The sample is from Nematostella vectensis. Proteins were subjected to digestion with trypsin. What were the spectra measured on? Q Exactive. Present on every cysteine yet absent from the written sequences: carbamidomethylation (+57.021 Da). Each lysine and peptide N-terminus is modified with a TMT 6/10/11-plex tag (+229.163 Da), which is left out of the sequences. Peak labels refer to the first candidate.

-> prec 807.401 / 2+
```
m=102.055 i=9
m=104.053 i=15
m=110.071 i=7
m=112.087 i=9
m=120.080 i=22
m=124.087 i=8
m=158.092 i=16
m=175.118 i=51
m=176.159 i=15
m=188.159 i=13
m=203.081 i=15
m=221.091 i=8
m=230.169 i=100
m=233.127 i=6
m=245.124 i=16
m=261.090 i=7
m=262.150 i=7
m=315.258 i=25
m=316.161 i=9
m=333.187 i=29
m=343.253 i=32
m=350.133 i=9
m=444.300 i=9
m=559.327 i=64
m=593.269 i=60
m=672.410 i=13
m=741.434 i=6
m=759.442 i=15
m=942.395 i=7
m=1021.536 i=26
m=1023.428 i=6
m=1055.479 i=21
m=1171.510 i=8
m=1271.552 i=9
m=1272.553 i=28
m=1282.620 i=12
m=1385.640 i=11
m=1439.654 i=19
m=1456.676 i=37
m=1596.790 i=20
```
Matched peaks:
175.12,y1 +R
262.15,y2 +S
333.19,y3 +A
593.27,y5 +ME
942.40,y8 +SFD
1055.48,y9 +I
1271.55,y11 +TD
343.25,b1 +L
444.30,b2 +T
559.33,b3 +D
672.41,b4 +I
759.44,b5 +S
1021.54,b7 +FD
158.09,y1-NH3
245.12,y2-NH3
316.16,y3-NH3
741.43,b5-H2O
315.26,a1
261.09,int. ME
350.13,int. SFD
102.06,E immonium
104.05,M immonium
112.09,R-NH3 immonium
120.08,F immonium
230.17,whole tag
Proposed peptides:
#1 LTDISFDMEASR (confidence 90%)
From protein: Transglutaminase-like domain-containing protein (NEMVEDRAFT_v1g97278, A7RXW8); Measured neutral mass: 1612.787 Da